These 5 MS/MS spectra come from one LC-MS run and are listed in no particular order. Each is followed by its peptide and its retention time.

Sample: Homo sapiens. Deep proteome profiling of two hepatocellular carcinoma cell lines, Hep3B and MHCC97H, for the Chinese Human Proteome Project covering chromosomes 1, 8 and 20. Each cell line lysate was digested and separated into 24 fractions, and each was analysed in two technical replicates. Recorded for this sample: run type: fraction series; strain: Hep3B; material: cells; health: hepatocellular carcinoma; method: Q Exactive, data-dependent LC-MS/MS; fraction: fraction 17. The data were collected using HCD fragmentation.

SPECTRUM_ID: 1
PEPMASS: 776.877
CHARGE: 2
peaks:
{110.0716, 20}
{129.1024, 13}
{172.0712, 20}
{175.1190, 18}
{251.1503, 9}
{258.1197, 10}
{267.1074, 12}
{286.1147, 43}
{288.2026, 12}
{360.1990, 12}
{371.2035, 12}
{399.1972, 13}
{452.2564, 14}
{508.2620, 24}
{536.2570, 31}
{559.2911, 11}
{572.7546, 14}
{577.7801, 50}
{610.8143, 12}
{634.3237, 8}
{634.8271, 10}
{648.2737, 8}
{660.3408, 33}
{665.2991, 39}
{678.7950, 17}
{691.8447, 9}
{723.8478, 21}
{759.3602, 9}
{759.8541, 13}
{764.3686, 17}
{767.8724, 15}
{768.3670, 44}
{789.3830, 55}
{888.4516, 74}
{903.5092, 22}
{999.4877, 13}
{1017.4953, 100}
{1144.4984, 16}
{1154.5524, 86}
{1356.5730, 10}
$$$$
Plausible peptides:
1) GNNLHEVETAQGQR | 99%
Fragment ions: y9 (1017.4953), y10 (1154.5524), y8 (888.4516), y7 (789.3830), y10++ (577.7801), precursor-NH3++ (768.3670), b3 (286.1147), b6 (665.2991), y6 (660.3408), b5 (536.2570), a5 (508.2620), b2 (172.0712), Imm-H (110.0716), y1 (175.1190), b7 (764.3686), precursor-H2O++ (767.8724), y9-H2O (999.4877), b4 (399.1972), a4 (371.2035), y3 (360.1990), internal HE (267.1074), y5 (559.2911), a3 (258.1197), y11++ M+1 (634.8271), internal LH (251.1503), b6-NH3 (648.2737), y11++ (634.3237)
Eluted at 13.5 min

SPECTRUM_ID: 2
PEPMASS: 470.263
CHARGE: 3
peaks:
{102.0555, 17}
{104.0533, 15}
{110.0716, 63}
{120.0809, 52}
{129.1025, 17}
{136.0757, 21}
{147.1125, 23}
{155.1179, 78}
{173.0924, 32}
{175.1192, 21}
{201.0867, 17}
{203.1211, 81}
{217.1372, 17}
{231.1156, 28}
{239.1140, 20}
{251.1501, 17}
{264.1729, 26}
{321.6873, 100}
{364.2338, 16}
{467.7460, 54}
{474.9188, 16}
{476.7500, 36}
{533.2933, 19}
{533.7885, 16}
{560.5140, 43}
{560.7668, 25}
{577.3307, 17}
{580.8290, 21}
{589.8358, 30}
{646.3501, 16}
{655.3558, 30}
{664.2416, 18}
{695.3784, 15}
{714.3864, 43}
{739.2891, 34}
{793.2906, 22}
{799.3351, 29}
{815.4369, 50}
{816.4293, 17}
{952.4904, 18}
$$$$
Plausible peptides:
1) VMLLHTHTITSR | 99%
Fragment ions: a2 (203.1211), Imm-H (110.0716), y8-H2O++ (467.7460), y7 (815.4369), y6 (714.3864), y8++ (476.7500), y11++ (655.3558), y10++ (589.8358), b2 (231.1156), y10-H2O++ (580.8290), y1 (175.1192), internal HT (239.1140), y9++ (533.2933), y8 (952.4904), y5 (577.3307), internal LH (251.1501), internal LLH (364.2338), y11-H2O++ (646.3501), Imm-M (104.0533)
Eluted at 19.4 min

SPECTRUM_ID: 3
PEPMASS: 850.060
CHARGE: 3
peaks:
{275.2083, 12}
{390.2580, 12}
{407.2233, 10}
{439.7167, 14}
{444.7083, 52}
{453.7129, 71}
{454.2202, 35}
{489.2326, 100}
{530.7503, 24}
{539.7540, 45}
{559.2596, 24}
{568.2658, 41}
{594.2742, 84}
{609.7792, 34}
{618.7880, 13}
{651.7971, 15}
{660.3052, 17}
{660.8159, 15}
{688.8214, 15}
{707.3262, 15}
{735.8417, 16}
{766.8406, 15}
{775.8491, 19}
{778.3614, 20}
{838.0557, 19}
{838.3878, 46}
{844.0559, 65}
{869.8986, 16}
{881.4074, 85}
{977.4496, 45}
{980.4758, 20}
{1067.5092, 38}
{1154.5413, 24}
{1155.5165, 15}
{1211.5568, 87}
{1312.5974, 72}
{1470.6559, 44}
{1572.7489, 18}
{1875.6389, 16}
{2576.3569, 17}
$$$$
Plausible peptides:
1) RGHQDPSQATGTTGSSVSC(+57.02)TEEKK | 99%
Fragment ions: b9++ (489.2326), y11 (1211.5568), y7 (881.4074), b5 (594.2742), y12 (1312.5974), b8++ (453.7129), precursor-H2O+++ (844.0559), b8-H2O++ (444.7083), b9 (977.4496), b10++ (539.7540), y14 (1470.6559), b11++ (568.2658), y9 (1067.5092), b12-H2O++ (609.7792), b10-H2O++ (530.7503), y10 (1154.5413), b11-H2O++ (559.2596), y8 (980.4758), b7 (778.3614), b16-H2O++ (775.8491), b13-H2O++ (660.3052), y14++ (735.8417), y13++ (707.3262), b14-H2O++ (688.8214), b12++ (618.7880), y2 (275.2083)
Eluted at 11.1 min

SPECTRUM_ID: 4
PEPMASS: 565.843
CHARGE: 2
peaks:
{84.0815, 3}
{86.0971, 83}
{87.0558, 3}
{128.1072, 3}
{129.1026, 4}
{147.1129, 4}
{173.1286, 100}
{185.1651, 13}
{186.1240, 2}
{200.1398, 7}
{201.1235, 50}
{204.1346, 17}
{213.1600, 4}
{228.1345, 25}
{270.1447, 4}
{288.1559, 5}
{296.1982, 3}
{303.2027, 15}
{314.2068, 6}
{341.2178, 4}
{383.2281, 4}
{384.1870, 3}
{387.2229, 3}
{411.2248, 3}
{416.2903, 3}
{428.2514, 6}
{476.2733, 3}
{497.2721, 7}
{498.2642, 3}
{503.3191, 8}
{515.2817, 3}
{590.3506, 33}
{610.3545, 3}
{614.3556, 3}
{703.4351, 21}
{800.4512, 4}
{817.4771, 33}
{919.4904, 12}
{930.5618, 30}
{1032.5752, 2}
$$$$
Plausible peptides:
1) SIINISSIVGK | 99%
Fragment ions: a2 (173.1286), Imm-L/I (86.0971), b2 (201.1235), y8 (817.4771), y6 (590.3506), y9 (930.5618), internal IN (228.1345), y7 (703.4351), y2 (204.1346), y3 (303.2027), internal IV-CO (185.1651), y5 (503.3191), internal IN-CO (200.1398), b4 (428.2514), b3 (314.2068), internal ISS (288.1559), y1-H2O (129.1026), internal IIN (341.2178), y8-NH3 (800.4512), internal ISS-H2O (270.1447), internal IV (213.1600), y1 (147.1129), y4 (416.2903), Imm-N (87.0558), b6-H2O (610.3545), internal SSIV (387.2229), b4-NH3 (411.2248), Imm-K-NH3 (84.0815), b3-H2O (296.1982), y2-H2O (186.1240)
Eluted at 38.4 min

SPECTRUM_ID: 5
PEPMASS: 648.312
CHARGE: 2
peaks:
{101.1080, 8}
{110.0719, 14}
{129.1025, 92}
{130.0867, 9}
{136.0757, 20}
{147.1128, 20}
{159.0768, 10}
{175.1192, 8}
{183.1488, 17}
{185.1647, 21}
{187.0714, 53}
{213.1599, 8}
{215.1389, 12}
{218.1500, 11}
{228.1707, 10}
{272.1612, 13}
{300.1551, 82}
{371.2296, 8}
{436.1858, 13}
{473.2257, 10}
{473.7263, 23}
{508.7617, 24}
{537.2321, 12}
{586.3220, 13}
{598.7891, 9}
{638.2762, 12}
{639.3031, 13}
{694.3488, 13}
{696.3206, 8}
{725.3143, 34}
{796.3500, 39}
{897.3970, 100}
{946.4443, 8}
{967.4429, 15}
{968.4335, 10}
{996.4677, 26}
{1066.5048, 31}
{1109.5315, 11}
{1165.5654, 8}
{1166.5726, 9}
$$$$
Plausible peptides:
1) GELVTASTTC(+57.02)EK | 99%
Fragment ions: y8 (897.3970), y1-H2O (129.1025), b3 (300.1551), b2 (187.0714), y7 (796.3500), y6 (725.3143), y9 (996.4677), internal LV-CO (185.1647), y1 (147.1128), a3 (272.1612), precursor-H2O++ (639.3031), y3 (436.1858), y4 (537.2321), y5 (638.2762), a2 (159.0768), y1-NH3 (130.0867), Imm-K (101.1080), internal LV (213.1599)
Eluted at 15.4 min